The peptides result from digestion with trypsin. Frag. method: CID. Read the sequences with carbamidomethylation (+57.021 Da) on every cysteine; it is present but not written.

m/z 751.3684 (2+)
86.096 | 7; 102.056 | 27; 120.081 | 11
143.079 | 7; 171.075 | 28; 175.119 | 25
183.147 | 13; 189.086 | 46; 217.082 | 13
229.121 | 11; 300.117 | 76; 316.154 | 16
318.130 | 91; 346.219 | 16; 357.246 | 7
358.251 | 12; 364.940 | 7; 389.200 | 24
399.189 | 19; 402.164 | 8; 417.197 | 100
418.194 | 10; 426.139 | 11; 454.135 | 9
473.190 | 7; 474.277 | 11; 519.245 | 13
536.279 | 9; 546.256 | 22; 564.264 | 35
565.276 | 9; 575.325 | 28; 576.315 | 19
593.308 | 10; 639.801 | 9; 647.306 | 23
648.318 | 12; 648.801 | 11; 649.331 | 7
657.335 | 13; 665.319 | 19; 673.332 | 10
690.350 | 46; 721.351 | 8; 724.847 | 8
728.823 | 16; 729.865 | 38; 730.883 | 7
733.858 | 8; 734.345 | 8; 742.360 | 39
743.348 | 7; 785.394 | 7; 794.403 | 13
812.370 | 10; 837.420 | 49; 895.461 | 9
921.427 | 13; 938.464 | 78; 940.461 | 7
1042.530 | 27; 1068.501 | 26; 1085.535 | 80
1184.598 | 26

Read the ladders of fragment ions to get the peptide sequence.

The precursor is at m/z 751.3684, its charge is 2+, and its neutral mass is 1500.722 Da.

Here is the y series, read from the C-terminus and starting from water plus a proton (19.018):
y1 175.119: +156.101 = R
y2 346.219: +171.100 = K(+43.01)
y3 474.277: +128.058 = Q
y4 575.325: +101.048 = T
y5 690.350: +115.025 = D
y6 837.420: +147.070 = F
y7 938.464: +101.044 = T
y8 1085.535: +147.071 = F
y9 1184.598: +99.063 = V
Last y -> MH+ (whole peptide): 317.13 = perhaps M + W (order unknown)

The b ladder begins at 1.007 (a proton) and is read from the N-terminus:
b2 189.086: +188.079 = perhaps G + M, or S + T (order unknown)
b3 318.130: +129.044 = E
b4 417.197: +99.067 = V
b5 564.264: +147.067 = F
b6 665.319: +101.055 = T
b7 812.370: +147.051 = F

Partial sequence: [gap 188.079]EVFTFDTQK[+43.0058]R.

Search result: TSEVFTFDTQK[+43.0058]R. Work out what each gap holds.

188.079: TS, 188.080 by calculation
Its calculated mass is 1500.721 Da, and the precursor gives 1500.722.

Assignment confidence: 90%
Explained peaks: {"imm. E": 102.06, "imm. F": 120.08, "b2-H2O": 171.08, "y1": 175.12, "b2": 189.09, "SE internal": 217.08, "b3-H2O": 300.12, "b3": 318.13, "y2": 346.22, "a4": 389.20, "b4-H2O": 399.19, "b4": 417.20, "y3": 474.28, "b5-H2O": 546.26, "b5": 564.26, "y4": 575.33, "b6-H2O": 647.31, "y10-H2O++": 648.32, "y10++": 657.34, "b6": 665.32, "y5-NH3": 673.33, "y5": 690.35, "precursor-H2O++": 742.36, "b7": 812.37, "y6": 837.42, "y7": 938.46, "y8-NH3": 1068.50, "y8": 1085.54, "y9": 1184.60}